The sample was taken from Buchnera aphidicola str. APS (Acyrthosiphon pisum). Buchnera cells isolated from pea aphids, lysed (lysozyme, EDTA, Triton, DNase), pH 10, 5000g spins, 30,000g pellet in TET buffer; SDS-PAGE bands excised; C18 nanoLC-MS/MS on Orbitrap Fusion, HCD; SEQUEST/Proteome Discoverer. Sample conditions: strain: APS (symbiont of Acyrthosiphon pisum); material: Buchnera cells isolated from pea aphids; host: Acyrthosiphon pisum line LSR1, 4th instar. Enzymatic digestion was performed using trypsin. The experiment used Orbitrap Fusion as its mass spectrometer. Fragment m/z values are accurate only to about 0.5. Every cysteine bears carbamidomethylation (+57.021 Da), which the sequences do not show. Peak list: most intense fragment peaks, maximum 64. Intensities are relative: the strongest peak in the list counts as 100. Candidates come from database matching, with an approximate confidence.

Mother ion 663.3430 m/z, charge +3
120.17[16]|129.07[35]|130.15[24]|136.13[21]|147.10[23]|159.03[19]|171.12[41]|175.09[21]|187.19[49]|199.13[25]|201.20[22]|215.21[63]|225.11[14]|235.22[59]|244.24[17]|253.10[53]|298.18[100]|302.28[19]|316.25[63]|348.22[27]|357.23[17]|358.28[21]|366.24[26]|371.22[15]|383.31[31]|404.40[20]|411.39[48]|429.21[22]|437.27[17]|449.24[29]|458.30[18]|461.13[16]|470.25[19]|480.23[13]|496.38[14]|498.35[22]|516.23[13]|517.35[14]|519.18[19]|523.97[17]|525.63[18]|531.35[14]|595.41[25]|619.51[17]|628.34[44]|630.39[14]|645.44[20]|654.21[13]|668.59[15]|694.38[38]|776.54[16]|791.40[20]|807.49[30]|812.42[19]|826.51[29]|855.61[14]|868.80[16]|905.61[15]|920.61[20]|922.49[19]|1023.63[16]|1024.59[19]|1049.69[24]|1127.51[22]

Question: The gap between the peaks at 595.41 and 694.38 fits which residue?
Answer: A gap of 98.97 fits valine (V), residue mass 99.07.

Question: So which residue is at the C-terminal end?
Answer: K = lysine.

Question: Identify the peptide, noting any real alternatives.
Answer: DHIASTSNIELIVHSHSK
Reliability: 99%

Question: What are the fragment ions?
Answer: 129.07 y1-H2O | 147.10 y1 | 225.11 a2 | 235.22 b2-H2O | 253.10 b2 | 298.18 y5^2 | 366.24 b3 | 371.22 y3 | 404.40 y7^2 | 437.27 b4 | 458.30 y4 | 470.25 b9^2 | 525.63 y9^2 | 595.41 y5 | 694.38 y6 | 776.54 y14^2 | 807.49 y7 | 812.42 y15^2 | 826.51 b8 | 868.80 y16^2 | 920.61 y8 | 1049.69 y9

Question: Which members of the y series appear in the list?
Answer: y1, y3, y4, y5, y6, y7, y8, y9, y14, y15 and y16.

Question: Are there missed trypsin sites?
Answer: No, none.

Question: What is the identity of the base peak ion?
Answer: That's y5^2 at m/z 298.18, in other words the last 5 residues (HSHSK), charge 2+.

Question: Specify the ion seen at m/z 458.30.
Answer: m/z 458.30 is due to y4, that is, the last 4 residues (SHSK), charge 1+.